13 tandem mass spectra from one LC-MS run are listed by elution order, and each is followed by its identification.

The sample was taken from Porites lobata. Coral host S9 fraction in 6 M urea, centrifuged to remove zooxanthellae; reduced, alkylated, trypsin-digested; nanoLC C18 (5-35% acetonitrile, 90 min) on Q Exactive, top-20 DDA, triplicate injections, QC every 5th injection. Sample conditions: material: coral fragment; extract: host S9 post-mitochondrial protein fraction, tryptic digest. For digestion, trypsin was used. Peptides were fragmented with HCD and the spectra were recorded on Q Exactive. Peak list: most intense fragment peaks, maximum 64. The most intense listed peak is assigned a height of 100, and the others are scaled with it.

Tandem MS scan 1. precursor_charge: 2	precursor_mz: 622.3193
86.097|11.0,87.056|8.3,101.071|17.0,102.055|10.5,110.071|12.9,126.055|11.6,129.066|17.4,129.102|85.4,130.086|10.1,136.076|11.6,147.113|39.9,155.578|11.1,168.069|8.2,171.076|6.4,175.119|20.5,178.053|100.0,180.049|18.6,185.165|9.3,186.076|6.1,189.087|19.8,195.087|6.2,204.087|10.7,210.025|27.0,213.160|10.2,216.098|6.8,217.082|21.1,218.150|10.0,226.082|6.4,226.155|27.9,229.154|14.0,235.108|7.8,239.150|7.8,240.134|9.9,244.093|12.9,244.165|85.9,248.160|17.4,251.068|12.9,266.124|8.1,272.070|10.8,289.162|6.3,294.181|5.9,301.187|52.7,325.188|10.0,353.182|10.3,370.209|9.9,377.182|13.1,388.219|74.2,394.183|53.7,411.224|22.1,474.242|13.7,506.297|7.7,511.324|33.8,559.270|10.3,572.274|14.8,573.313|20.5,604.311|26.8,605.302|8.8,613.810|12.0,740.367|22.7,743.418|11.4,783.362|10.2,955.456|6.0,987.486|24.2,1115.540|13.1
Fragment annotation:
987.486 → y(10)
175.119 → y(1)
573.313 → y(6)
101.071 → imm(Q)
572.274 → b(5)
474.242 → y(5)
1115.540 → y(11)
613.810 → precursor-NH3++
743.418 → y(8)
102.055 → imm(E)
240.134 → b(2)-NH3
239.150 → b(2)-H2O
ID: KQDEAVVGGGQR (prob. 0.90)

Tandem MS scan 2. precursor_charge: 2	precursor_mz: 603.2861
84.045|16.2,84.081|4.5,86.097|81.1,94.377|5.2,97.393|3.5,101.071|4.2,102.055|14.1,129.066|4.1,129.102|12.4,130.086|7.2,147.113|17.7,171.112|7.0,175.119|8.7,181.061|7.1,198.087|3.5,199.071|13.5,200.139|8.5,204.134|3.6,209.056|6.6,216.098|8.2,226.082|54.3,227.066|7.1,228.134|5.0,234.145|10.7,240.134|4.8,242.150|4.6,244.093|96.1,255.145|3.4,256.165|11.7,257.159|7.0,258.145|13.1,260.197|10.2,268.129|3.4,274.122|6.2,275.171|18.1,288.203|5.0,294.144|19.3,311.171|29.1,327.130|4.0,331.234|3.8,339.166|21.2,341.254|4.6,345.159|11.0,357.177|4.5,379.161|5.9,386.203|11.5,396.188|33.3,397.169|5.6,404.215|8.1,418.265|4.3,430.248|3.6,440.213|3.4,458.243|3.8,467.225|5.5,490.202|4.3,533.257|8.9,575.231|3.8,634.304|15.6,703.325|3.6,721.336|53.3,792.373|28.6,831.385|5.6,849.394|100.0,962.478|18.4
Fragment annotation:
849.394 → y(8)
244.093 → b(2)
86.097 → imm(L/I)
226.082 → b(2)-H2O
721.336 → y(6)
396.188 → b(4)-H2O
792.373 → y(7)
339.166 → b(3)-H2O
962.478 → y(9)
275.171 → y(2)
147.113 → y(1)
84.045 → imm(E-H2O)
634.304 → y(5)
102.055 → a(1)
258.145 → y(2)-NH3
129.102 → y(1)-H2O
386.203 → y(3)-H2O
533.257 → y(4)
200.139 → int NI-CO
216.098 → a(2)
404.215 → y(3)
130.086 → y(1)-NH3
227.066 → b(2)-NH3
257.159 → y(2)-H2O
171.112 → int IG
831.385 → y(8)-H2O
397.169 → b(4)-NH3
467.225 → b(5)-H2O
228.134 → int NI
242.150 → int IGA
357.177 → b(3)
84.081 → imm(K-NH3)
101.071 → imm(Q)
129.066 → int GA
703.325 → y(6)-H2O
ID: ENIGASTEEQK (prob. 0.99)

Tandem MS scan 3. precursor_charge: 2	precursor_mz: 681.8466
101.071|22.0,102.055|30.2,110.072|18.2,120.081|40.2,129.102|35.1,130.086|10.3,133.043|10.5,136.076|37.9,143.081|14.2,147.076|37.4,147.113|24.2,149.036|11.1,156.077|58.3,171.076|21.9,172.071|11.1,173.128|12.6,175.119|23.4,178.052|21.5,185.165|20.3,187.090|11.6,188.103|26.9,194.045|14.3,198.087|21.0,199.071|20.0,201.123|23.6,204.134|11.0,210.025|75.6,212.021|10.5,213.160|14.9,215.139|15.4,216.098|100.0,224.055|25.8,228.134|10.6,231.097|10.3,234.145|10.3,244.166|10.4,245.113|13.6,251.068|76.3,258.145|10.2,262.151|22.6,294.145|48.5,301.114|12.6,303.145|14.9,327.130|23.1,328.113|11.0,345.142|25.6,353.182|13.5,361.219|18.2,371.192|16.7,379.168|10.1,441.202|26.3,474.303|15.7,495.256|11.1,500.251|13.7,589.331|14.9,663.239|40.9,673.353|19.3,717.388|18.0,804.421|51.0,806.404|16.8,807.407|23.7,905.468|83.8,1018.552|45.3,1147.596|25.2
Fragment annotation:
216.098 → b(2)
905.468 → y(8)
804.421 → y(7)
1018.552 → y(9)
102.055 → imm(E)
188.103 → a(2)
441.202 → b(4)-NH3
345.142 → b(3)
1147.596 → y(10)
175.119 → y(1)
327.130 → b(3)-H2O
262.151 → y(2)
101.071 → imm(Q)
198.087 → b(2)-H2O
199.071 → b(2)-NH3
361.219 → y(3)
717.388 → y(6)
474.303 → y(4)
589.331 → y(5)
328.113 → b(3)-NH3
ID: NTELTSQDIVSR (prob. 0.99)

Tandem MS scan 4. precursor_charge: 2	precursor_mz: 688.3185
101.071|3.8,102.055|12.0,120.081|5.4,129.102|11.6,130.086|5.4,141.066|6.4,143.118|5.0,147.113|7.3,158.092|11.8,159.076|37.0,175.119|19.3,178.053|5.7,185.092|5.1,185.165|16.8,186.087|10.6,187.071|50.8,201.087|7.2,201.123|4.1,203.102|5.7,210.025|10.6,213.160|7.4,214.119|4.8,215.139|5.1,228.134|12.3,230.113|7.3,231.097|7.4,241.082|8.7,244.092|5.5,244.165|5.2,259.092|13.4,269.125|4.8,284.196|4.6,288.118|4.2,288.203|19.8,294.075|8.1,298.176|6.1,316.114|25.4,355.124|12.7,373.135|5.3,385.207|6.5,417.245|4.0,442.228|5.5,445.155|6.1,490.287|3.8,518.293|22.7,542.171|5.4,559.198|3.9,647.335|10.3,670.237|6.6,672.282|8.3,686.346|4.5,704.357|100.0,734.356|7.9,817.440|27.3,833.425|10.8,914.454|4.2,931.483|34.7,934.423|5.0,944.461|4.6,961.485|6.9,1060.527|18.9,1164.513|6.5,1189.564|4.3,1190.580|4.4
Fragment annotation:
704.357 → y(6)
187.071 → b(2)
159.076 → a(2)
931.483 → y(8)
817.440 → y(7)
316.114 → b(3)
518.293 → y(4)
288.203 → y(2)
175.119 → y(1)
1060.527 → y(9)
259.092 → int EE
355.124 → int EEN-H2O
228.134 → int NL
102.055 → imm(E)
158.092 → y(1)-NH3
647.335 → y(5)
241.082 → int EE-H2O
672.282 → b(6)
231.097 → int ET
201.087 → int AE
445.155 → b(4)
203.102 → int ET-CO
244.092 → int EN
542.171 → b(5)-NH3
373.135 → int EEN
686.346 → y(6)-H2O
1189.564 → y(10)
914.454 → y(8)-NH3
288.118 → a(3)
417.245 → y(3)
559.198 → b(5)
ID: DAEENLGETEIR (prob. 0.99)

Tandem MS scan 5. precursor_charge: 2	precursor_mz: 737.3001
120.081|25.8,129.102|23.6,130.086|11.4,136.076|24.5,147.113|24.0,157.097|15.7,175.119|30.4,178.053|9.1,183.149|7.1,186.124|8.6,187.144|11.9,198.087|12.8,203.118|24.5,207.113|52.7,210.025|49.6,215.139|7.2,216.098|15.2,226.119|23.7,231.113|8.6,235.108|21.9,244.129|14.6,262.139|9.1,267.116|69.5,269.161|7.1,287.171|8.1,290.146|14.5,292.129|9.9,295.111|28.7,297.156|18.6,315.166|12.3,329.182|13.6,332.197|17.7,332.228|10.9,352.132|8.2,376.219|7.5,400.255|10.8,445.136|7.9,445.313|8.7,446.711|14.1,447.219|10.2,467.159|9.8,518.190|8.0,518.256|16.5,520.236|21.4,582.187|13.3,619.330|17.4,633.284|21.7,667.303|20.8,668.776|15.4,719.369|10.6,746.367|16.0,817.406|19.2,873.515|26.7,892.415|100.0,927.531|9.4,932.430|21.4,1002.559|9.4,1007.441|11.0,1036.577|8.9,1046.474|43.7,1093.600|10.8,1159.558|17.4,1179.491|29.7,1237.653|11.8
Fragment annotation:
892.415 → y(7)
267.116 → a(2)
175.119 → y(1)
1179.491 → y(10)
295.111 → b(2)
120.081 → imm(F)
520.236 → y(4)
667.303 → y(5)
290.146 → y(2)
446.711 → y(7)++
582.187 → b(5)
1007.441 → y(8)
467.159 → b(4)
231.113 → b(2)-CH4SO
352.132 → b(3)
518.190 → b(5)-CH4SO
ID: M(ox)FGDDPQFTEDR (prob. 0.99)

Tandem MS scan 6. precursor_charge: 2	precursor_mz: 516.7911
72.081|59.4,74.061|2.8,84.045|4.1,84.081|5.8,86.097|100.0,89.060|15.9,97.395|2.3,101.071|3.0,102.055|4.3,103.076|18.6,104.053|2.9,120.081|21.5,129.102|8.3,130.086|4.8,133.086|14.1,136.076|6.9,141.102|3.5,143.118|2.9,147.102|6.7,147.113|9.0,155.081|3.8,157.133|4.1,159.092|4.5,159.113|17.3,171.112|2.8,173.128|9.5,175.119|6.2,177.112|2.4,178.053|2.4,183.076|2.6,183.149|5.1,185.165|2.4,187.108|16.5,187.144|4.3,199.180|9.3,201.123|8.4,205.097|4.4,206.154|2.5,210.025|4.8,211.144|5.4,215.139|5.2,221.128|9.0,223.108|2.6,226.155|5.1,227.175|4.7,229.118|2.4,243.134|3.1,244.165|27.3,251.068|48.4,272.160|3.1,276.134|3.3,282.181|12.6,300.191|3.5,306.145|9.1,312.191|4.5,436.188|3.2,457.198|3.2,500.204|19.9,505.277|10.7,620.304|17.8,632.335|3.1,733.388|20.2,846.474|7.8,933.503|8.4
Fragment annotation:
86.097 → imm(L/I)
72.081 → imm(V)
244.165 → y(2)
120.081 → imm(F)
733.388 → y(7)
620.304 → y(6)
159.113 → a(2)
187.108 → b(2)
282.181 → b(3)-H2O
505.277 → y(5)
173.128 → int SI-CO
199.180 → int IL-CO
147.113 → y(1)
201.123 → int SI
933.503 → y(9)
129.102 → y(1)-H2O
846.474 → y(8)
84.081 → imm(K-NH3)
226.155 → y(2)-H2O
130.086 → y(1)-NH3
227.175 → int IL
205.097 → int GF
300.191 → b(3)
229.118 → int LD
ID: VSILDGGFPK (prob. 0.99)

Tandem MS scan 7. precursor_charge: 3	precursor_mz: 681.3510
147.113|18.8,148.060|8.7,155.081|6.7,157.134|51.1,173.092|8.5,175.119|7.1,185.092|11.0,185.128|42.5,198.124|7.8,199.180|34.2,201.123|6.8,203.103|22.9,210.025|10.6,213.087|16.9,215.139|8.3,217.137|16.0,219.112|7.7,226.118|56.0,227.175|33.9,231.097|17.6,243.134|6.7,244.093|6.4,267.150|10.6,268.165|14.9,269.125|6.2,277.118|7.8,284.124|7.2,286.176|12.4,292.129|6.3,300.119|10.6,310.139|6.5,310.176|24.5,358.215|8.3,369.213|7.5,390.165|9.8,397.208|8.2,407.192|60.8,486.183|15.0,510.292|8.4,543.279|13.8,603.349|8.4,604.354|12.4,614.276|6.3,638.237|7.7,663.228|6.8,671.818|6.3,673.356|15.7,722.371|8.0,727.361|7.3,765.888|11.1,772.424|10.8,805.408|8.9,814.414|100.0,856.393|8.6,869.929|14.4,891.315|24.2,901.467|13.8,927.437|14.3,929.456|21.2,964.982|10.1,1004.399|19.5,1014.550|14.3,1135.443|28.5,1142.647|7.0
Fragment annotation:
814.414 → y(14)++
157.134 → a(2)
185.128 → b(2)
310.176 → y(2)
203.103 → int TE-CO
929.456 → y(16)++
147.113 → y(1)
231.097 → int TE
213.087 → int TE-H2O
673.356 → y(5)
486.183 → int PSDAD
268.165 → b(3)-H2O
869.929 → y(15)-H2O++
1014.550 → y(8)
901.467 → y(7)
286.176 → b(3)
765.888 → y(13)++
185.092 → int PS
772.424 → y(6)
300.119 → int PSD
964.982 → y(17)++
805.408 → y(14)-H2O++
173.092 → int AT
510.292 → y(4)
215.139 → int LE-CO
397.208 → b(4)-H2O
722.371 → y(12)++
1142.647 → y(9)
201.123 → int SL
155.081 → int AT-H2O
243.134 → int LE
614.276 → int PSDADK
ID: LATEPSDADKLEVYSLYK (prob. 0.99)

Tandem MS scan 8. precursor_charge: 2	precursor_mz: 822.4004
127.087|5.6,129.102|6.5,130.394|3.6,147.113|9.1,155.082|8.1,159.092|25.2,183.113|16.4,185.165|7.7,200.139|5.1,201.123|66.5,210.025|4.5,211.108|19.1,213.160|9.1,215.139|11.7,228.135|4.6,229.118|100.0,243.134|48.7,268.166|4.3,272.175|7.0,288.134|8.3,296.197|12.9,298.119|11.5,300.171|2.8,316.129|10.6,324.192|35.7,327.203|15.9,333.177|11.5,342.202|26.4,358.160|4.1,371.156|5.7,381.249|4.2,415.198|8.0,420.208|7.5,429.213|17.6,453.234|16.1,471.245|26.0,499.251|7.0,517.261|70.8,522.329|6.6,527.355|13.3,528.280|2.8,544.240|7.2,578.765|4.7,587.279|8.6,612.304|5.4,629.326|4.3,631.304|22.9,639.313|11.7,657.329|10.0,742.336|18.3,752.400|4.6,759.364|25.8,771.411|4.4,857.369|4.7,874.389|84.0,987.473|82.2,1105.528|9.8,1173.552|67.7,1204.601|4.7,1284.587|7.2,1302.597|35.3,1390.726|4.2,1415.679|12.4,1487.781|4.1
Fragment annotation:
229.118 → b(2)
874.389 → y(8)
987.473 → y(9)
517.261 → y(5)
1173.552 → y(10)
201.123 → a(2)
243.134 → int IE
324.192 → b(3)-H2O
1302.597 → y(11)
342.202 → b(3)
471.245 → b(4)
759.364 → y(7)
159.092 → imm(W)
631.304 → y(6)
211.108 → b(2)-H2O
742.336 → y(7)-NH3
429.213 → int IEW
453.234 → b(4)-H2O
1415.679 → y(12)
639.313 → b(5)-H2O
215.139 → int IE-CO
298.119 → int EW-H2O
333.177 → y(3)
316.129 → int EW
657.329 → b(5)
213.160 → int VI
147.113 → y(1)
587.279 → y(10)++
288.134 → int EW-CO
415.198 → int WLD
185.165 → int VI-CO
420.208 → y(4)
544.240 → int EWLD
1284.587 → y(11)-H2O
272.175 → int WL-CO
499.251 → y(5)-H2O
129.102 → y(1)-H2O
371.156 → int PSGE
578.765 → y(10)-NH3++
857.369 → y(8)-NH3
752.400 → b(6)-H2O
629.326 → a(5)
300.171 → int WL
528.280 → int VIEW
ID: EVIEWLDQNPSGEK (prob. 0.99)

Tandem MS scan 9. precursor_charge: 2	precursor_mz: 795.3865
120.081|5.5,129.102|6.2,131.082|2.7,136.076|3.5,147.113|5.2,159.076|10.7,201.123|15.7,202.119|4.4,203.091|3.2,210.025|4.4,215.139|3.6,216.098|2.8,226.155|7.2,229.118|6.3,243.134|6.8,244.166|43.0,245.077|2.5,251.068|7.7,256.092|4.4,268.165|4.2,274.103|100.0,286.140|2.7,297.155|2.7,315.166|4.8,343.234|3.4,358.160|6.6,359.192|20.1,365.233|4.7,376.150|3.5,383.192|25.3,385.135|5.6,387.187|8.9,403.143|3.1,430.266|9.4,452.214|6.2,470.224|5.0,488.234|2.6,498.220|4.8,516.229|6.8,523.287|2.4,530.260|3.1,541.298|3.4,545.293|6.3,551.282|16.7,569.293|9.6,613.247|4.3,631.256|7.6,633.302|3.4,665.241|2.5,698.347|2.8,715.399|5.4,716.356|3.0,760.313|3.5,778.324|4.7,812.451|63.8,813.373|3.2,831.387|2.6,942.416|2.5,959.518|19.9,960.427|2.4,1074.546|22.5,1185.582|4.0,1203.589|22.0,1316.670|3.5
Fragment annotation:
274.103 → b(3)
812.451 → y(8)
244.166 → y(2)
383.192 → int PGLD
1074.546 → y(10)
1203.589 → y(11)
359.192 → a(4)
959.518 → y(9)
201.123 → int DI-CO
159.076 → b(2)
569.293 → int PGLDSV
430.266 → y(4)
387.187 → b(4)
631.256 → b(6)
226.155 → y(2)-H2O
243.134 → int IE
516.229 → b(5)
358.160 → int DIE
545.293 → y(5)
229.118 → int DI
129.102 → y(1)-H2O
120.081 → imm(F)
715.399 → y(7)
147.113 → y(1)
470.224 → int PGLDS
498.220 → b(5)-H2O
778.324 → b(7)
256.092 → b(3)-H2O
613.247 → b(6)-H2O
268.165 → int PGL
1185.582 → y(11)-H2O
215.139 → int IE-CO
760.313 → b(7)-H2O
1316.670 → y(12)
343.234 → y(3)
716.356 → y(13)++
131.082 → a(2)
286.140 → int GDI
488.234 → a(5)
245.077 → int ED
ID: TGDIEDFPGLDSVPK (prob. 0.99)

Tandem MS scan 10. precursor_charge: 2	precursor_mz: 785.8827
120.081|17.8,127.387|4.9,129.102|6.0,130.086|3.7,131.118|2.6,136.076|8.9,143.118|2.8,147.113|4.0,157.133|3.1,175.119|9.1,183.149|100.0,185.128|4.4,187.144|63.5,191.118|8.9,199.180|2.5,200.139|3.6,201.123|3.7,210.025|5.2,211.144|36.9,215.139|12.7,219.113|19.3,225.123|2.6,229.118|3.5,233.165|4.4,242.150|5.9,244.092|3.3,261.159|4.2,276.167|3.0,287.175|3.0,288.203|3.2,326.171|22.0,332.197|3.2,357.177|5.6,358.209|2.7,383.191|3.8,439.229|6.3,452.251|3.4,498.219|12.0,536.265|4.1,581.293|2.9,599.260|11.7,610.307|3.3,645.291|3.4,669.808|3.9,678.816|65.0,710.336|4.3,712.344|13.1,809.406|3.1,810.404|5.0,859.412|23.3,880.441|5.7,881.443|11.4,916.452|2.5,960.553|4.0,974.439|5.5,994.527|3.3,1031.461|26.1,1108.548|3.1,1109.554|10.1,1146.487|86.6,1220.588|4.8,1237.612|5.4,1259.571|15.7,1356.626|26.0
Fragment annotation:
183.149 → int IP-CO
1146.487 → y(9)
678.816 → y(11)++
187.144 → a(2)
211.144 → int IP
1031.461 → y(8)
1356.626 → y(11)
859.412 → b(8)
326.171 → int PID
120.081 → imm(F)
1259.571 → y(10)
712.344 → b(7)
215.139 → b(2)
498.219 → int PIDGD
599.260 → y(4)
175.119 → y(1)
136.076 → imm(Y)
439.229 → y(3)
974.439 → y(7)
233.165 → int FL-CO
261.159 → int FL
669.808 → y(11)-H2O++
383.191 → int PIDG
201.123 → int ID-CO
229.118 → int ID
645.291 → int PIDGDF
276.167 → y(2)
ID: TIPIDGDFLC(cam)YTR (prob. 0.99)
Looks chimeric with: FAIQDIAVEESFAK (2+, m/z 784.41): y(1) 147.113, b(2) 219.113, b(3) 332.197, y(4) 452.251, y(5) 581.293, y(6) 710.336, y(7) 809.406, y(8) 880.441, y(10) 1108.548

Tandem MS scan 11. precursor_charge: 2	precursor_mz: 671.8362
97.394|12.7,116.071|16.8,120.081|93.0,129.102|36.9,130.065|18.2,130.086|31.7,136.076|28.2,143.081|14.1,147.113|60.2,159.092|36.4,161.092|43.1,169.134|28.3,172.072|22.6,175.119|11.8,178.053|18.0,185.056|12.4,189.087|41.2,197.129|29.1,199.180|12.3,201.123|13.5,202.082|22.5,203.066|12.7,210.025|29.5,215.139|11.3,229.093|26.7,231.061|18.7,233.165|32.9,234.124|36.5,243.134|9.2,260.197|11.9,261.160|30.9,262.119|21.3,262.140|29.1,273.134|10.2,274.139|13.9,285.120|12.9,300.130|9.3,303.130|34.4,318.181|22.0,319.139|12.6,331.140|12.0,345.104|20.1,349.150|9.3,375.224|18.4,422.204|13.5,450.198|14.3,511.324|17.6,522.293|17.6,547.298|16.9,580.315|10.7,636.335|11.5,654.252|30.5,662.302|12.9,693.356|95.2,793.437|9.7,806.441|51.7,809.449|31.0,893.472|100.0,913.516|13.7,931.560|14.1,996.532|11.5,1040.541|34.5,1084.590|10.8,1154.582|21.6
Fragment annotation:
893.472 → y(8)
693.356 → y(6)
120.081 → imm(F)
147.113 → y(1)
806.441 → y(7)
161.092 → a(2)
189.087 → b(2)
129.102 → y(1)-H2O
234.124 → int NF-CO
1040.541 → y(9)
303.130 → b(3)
233.165 → int FL-CO
130.086 → y(1)-NH3
261.160 → int FL
262.140 → y(2)
172.072 → int GN
202.082 → int SN
1154.582 → y(10)
262.119 → int NF
375.224 → y(3)
522.293 → y(4)
450.198 → b(4)
422.204 → a(4)
201.123 → int SL
285.120 → b(3)-H2O
319.139 → int GNF
331.140 → int SNF-H2O
636.335 → y(5)
349.150 → int SNF
ID: TSNFSLGNFLDK (prob. 0.99)

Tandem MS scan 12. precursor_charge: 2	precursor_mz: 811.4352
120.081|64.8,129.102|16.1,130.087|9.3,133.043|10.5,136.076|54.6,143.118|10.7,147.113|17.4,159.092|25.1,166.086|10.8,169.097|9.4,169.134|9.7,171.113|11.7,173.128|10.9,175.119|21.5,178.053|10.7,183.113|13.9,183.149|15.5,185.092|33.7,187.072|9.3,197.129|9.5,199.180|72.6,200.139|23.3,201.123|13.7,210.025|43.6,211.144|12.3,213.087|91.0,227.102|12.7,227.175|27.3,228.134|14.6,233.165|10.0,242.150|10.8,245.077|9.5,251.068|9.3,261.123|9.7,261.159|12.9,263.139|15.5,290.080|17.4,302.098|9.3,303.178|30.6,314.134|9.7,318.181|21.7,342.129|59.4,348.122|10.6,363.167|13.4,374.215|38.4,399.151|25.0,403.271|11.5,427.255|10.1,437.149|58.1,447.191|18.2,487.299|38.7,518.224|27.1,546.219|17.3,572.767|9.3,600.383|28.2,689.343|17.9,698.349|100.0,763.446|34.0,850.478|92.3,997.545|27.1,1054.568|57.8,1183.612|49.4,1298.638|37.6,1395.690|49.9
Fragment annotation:
698.349 → y(13)++
850.478 → y(8)
213.087 → int PD
199.180 → a(2)
120.081 → imm(F)
342.129 → int PDE
1054.568 → y(10)
136.076 → imm(Y)
1395.690 → y(13)
1183.612 → y(11)
487.299 → y(5)
374.215 → y(4)
1298.638 → y(12)
763.446 → y(7)
185.092 → int PD-CO
303.178 → y(3)
600.383 → y(6)
227.175 → b(2)
997.545 → y(9)
399.151 → int PDEG
175.119 → y(1)
689.343 → y(13)-H2O++
546.219 → int PDEGF
183.149 → int LP-CO
211.144 → int LP
242.150 → int LAG
245.077 → int DE
187.072 → int EG
302.098 → int DEG
ID: LLPDEGFSYLLAGAR (prob. 0.99)

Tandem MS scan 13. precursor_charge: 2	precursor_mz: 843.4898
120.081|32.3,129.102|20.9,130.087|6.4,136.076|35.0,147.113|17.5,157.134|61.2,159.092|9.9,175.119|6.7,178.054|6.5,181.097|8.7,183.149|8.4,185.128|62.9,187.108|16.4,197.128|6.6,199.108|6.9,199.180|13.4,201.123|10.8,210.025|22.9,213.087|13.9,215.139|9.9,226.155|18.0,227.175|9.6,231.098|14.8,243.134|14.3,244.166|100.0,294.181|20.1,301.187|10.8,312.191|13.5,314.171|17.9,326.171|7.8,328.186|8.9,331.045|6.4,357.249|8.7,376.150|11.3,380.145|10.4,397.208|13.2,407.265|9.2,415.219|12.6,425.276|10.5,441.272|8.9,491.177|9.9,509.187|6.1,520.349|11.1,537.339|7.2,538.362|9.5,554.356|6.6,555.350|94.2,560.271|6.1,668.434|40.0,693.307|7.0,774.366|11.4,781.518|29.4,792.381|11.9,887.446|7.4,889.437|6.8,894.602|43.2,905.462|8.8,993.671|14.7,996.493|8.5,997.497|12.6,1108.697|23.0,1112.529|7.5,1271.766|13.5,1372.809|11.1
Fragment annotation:
244.166 → y(2)
555.350 → y(5)
185.128 → b(2)
157.134 → a(2)
894.602 → y(8)
668.434 → y(6)
136.076 → imm(Y)
781.518 → y(7)
1108.697 → y(10)
129.102 → y(1)-H2O
294.181 → int LPT-H2O
226.155 → y(2)-H2O
314.171 → b(3)
147.113 → y(1)
231.098 → int ET
993.671 → y(9)
243.134 → int LE
213.087 → int ET-H2O
312.191 → int LPT
1271.766 → y(11)
199.180 → int LI-CO
397.208 → b(4)-H2O
415.219 → b(4)
792.381 → b(7)
774.366 → b(7)-H2O
1372.809 → y(12)
425.276 → int ILPT
380.145 → int TYD
215.139 → int TI
227.175 → int LI
441.272 → y(4)-NH3
328.186 → int DVL
905.462 → b(8)
181.097 → int PT-H2O
357.249 → y(3)
887.446 → b(8)-H2O
537.339 → y(5)-H2O
693.307 → b(6)
199.108 → int PT
197.128 → int TI-H2O
130.087 → y(1)-NH3
509.187 → int ETYD
560.271 → b(5)-H2O
ID: ALETYDVLILPTIPK (prob. 0.99)